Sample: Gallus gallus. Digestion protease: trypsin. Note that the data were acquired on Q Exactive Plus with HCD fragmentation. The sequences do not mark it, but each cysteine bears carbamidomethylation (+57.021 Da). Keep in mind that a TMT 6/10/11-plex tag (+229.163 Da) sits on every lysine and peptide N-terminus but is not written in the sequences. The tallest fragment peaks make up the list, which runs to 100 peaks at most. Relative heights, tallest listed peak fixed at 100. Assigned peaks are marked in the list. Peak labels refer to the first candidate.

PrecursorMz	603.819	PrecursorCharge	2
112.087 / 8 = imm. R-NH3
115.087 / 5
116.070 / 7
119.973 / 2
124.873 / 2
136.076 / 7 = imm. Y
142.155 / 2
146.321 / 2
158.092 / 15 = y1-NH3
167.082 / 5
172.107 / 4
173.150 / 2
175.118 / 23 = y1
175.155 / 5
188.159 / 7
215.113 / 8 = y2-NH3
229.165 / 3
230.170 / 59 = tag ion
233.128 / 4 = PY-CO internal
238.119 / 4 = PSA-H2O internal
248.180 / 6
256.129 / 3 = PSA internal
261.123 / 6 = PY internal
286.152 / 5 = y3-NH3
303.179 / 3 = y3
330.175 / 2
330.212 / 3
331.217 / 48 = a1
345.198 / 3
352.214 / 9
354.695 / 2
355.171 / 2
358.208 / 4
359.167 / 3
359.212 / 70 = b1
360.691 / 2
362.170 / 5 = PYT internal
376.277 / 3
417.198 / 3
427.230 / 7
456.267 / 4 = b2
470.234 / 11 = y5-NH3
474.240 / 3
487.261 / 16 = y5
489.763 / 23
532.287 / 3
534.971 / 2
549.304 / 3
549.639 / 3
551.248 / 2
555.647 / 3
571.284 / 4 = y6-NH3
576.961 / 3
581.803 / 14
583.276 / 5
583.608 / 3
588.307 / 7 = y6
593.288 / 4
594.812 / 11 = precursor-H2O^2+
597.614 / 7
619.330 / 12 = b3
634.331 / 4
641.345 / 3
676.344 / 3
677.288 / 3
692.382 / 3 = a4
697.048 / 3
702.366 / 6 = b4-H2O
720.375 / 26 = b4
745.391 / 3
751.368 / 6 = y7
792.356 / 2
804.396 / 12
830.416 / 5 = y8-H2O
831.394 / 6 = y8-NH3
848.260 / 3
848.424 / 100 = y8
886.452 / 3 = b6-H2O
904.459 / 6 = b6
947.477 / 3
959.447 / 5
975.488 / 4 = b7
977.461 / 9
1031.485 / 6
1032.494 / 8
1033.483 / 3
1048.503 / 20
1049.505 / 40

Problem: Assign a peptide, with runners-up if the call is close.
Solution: EPYTPSAGR 99%

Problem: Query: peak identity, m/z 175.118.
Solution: Peak m/z 175.118 -> y1: the last residue (R), charge 1+.

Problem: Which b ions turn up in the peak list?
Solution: b1, b2, b3, b4, b6 and b7.